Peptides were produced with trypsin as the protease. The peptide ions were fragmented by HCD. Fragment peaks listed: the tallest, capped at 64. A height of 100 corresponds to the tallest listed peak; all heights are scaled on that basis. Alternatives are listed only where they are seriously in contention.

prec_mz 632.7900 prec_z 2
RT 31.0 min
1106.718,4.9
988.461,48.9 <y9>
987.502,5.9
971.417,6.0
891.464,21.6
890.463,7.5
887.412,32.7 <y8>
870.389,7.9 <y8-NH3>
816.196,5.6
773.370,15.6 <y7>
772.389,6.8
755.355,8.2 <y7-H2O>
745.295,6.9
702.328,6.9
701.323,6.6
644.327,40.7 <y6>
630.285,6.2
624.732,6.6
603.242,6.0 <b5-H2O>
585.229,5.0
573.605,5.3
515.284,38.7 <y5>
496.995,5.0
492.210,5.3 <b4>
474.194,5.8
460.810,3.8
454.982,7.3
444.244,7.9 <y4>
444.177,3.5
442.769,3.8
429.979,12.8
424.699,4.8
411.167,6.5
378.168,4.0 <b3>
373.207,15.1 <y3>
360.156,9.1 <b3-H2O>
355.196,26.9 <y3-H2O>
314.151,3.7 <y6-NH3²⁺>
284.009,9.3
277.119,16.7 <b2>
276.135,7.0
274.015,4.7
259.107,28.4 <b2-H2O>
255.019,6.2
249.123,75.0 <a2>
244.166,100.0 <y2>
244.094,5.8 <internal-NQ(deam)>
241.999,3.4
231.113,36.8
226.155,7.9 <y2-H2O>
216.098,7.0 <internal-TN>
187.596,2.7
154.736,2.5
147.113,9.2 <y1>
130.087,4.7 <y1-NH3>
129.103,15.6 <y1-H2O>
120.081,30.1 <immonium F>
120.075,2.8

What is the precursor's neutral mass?
That works out to 1263.565 Da: (m/z − 1.00728) × 2.

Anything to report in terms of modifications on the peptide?
Yes, it carries deamidation on Q5.

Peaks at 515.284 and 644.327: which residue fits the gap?
Spacing 129.043 -> glutamate (E), residue mass 129.043.

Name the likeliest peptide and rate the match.
EFTNQ(deam)EAAEPK
Confidence: near certain, 99%
Not ruled out: none